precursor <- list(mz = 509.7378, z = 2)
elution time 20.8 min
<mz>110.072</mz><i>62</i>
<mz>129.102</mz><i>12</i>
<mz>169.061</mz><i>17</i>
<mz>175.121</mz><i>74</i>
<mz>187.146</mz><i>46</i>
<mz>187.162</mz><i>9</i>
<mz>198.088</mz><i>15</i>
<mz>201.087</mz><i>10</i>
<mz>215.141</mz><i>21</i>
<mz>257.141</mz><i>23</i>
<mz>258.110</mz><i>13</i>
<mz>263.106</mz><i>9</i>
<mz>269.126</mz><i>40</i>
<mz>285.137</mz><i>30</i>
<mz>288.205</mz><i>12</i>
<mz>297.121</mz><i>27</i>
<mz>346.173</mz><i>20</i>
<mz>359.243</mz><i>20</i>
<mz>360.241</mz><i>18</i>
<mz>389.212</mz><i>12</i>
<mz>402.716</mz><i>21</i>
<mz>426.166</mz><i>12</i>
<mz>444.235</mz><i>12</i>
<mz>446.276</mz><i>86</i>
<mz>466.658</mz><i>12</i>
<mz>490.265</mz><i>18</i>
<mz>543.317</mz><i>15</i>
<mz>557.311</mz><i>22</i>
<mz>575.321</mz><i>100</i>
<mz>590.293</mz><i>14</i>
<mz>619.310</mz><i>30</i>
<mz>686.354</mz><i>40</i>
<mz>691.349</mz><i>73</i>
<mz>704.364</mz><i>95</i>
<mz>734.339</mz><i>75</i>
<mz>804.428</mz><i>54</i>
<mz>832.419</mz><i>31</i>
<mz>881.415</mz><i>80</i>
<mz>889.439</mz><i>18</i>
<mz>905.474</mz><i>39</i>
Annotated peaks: y1 +R (175.121), y3 +VN(deam) (389.212), y4 +T (490.265), y5 +E (619.310), y6 +D (734.339), y7 +F (881.415), b2 +HF (285.137), a2 (257.141), imm(H) (110.072)
Ranked matches:
  HFDETVN(deam)R (0.95)
PTMs: deamidation on N7
Formula: C43H63N13O16
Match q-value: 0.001
Species: Homo sapiens
Order not shown by the fragments: V6-N7

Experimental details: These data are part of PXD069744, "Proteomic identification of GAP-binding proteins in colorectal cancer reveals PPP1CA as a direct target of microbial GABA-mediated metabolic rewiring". Organism: Homo sapiens. Recorded for this sample: strain: RKO; material: cell lysate; health: colorectal cancer; treatment: vehicle (DMSO). Digested with trypsin. Fragment spectra were generated by HCD and measured on Orbitrap Fusion Lumos.